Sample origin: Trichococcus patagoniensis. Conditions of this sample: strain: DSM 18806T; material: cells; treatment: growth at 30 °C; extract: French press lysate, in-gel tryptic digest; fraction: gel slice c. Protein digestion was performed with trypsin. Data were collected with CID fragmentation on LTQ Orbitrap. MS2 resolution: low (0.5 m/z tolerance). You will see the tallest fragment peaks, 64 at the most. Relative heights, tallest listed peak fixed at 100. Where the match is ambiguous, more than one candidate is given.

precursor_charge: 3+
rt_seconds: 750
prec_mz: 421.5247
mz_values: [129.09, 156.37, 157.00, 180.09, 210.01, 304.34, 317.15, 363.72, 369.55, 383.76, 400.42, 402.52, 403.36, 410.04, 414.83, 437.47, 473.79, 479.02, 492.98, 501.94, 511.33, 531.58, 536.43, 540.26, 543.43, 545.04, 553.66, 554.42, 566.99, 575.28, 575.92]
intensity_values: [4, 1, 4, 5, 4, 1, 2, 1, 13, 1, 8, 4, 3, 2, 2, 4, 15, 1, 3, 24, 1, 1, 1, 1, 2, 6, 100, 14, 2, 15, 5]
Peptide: GVC(+57.02)YHDGAVER
Confidence in the match: 99%
Modifications: carbamidomethylation on C3
Molecular formula: C52H79N17O18S
Calculated monoisotopic mass: 1261.5510 Da
Error: +1.0 ppm
Bonds covered: 2 of 10
Precursor neutral mass: 1261.552 Da
Order not shown by the fragments: G1-V2, Y4-R11
What each peak is: 473.79 y8++ | 553.66 y9++ +C(+57.02) | 369.55 y9+++ | 129.09 a2